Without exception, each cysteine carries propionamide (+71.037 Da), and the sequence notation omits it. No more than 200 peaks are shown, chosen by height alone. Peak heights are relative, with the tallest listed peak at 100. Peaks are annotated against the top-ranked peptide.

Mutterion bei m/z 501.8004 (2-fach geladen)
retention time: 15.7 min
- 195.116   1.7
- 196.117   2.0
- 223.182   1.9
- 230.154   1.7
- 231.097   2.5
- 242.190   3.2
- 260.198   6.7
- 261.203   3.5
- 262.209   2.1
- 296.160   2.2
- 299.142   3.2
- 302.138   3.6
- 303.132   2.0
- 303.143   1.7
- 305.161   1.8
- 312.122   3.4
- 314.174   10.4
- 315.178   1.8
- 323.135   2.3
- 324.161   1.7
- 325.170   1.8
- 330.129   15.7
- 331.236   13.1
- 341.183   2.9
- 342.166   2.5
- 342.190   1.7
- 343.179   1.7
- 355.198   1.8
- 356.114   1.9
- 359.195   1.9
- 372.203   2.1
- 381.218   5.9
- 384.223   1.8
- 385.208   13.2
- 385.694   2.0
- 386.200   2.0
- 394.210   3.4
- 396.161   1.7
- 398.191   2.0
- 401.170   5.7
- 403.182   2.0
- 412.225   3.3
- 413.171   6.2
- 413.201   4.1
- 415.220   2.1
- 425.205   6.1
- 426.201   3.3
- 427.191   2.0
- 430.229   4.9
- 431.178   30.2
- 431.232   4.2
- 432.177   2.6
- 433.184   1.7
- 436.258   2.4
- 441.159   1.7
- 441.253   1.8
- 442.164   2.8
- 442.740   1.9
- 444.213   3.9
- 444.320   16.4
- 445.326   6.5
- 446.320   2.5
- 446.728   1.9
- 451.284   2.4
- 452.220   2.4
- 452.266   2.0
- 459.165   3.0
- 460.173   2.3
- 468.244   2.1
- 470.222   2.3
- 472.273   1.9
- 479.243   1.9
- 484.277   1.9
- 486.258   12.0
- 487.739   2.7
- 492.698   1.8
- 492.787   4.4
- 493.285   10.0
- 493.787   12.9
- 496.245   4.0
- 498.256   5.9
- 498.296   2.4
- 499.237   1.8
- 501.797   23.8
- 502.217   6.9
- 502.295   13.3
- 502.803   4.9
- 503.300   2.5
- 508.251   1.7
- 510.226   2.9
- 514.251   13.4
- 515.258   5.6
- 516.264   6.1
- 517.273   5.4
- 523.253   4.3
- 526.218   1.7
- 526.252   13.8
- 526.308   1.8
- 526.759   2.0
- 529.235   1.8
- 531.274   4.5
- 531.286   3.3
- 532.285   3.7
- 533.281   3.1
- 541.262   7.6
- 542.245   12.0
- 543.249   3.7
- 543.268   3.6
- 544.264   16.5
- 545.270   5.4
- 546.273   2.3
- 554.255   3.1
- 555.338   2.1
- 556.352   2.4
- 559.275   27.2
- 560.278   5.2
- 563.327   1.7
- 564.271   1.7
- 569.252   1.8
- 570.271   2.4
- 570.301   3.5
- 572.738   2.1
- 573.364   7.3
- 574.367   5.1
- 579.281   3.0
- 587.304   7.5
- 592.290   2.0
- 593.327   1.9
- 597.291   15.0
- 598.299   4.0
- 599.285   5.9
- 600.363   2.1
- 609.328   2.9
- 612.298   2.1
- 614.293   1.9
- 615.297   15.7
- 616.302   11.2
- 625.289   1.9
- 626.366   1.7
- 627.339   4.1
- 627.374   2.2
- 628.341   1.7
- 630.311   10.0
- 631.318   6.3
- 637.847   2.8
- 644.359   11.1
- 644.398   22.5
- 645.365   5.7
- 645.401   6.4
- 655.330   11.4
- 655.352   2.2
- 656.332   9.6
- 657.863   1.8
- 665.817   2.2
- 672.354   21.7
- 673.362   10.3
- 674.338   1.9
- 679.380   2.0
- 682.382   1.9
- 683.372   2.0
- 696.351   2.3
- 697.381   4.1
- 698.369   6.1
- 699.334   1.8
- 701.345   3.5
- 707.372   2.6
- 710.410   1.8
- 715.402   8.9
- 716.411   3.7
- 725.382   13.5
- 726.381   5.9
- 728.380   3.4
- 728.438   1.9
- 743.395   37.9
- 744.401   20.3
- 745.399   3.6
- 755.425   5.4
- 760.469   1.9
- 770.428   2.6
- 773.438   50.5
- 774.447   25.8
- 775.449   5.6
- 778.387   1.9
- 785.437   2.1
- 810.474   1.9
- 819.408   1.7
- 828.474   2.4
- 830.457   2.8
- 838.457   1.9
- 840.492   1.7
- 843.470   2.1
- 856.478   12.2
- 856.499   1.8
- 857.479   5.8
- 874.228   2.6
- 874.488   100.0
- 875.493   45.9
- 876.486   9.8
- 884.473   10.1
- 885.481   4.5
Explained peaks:
* 874.49 = y(8)
* 773.44 = y(7)
* 875.49 = y(8) iso1
* 743.40 = b(7)
* 431.18 = int(TEAE)
* 559.28 = b(5)
* 774.45 = y(7) iso1
* 501.80 = precursor^2
* 644.40 = y(6)
* 672.35 = b(6)
* 744.40 = b(7) iso1
* 444.32 = y(4)
* 330.13 = int(EAE)
* 725.38 = b(7)-H2O
* 502.30 = precursor^2 iso1
* 385.21 = int(AEIA)
* 331.24 = y(3)
* 856.48 = b(8)
* 542.25 = b(5)-NH3
* 655.33 = b(6)-NH3
* 644.36 = a(6)
* 314.17 = int(AEI)
* 673.36 = b(6) iso1
* 493.29 = precursor-NH3^2
* 656.33 = b(6)-NH3 iso1
* 715.40 = a(7)
* 541.26 = b(5)-H2O
* 573.36 = y(5)
* 260.20 = y(2)
* 445.33 = y(4) iso1
* 645.40 = y(6) iso1
* 726.38 = b(7)-H2O iso1
* 857.48 = b(8) iso1
* 645.37 = a(6) iso1
* 775.45 = y(7) iso2
* 755.43 = y(7)-H2O
* 560.28 = b(5) iso1
* 574.37 = y(5) iso1
* 430.23 = b(4)
* 492.79 = precursor-H2O^2
* 413.20 = b(4)-NH3
* 543.25 = b(5)-NH3 iso1
* 716.41 = a(7) iso1
* 745.40 = b(7) iso2
* 312.12 = int(EAE-H2O)
* 412.23 = b(4)-H2O
* 341.18 = b(3)-H2O
* 342.17 = b(3)-NH3
* 231.10 = int(TE)
* 296.16 = int(AEI-H2O)
* 627.37 = y(6)-NH3
* 372.20 = b(7)^2
* 838.46 = b(8)-H2O
* 359.20 = b(3)
* 315.18 = int(AEI) iso1
* 230.15 = b(2)
Best hit: KTEAEIALK (secure, 99%)
PTMs: none
Molecular formula: C44H79N11O15
Mass error: +10.5 ppm
Share of listed intensity explained: 58%
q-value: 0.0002
Source protein: Plectin (PLEC, Q15149)
Location: 1986-1994
Species: Homo sapiens
Order taken from the database: none

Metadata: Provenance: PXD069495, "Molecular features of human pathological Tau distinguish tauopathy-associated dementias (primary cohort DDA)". Sampled organism(s): Homo sapiens. Sample conditions: material: cerebral cortex; clinical group: Alzheimer disease; extract: sarkosyl-insoluble fraction. The digesting enzyme was trypsin. Spectrometer: timsTOF Pro.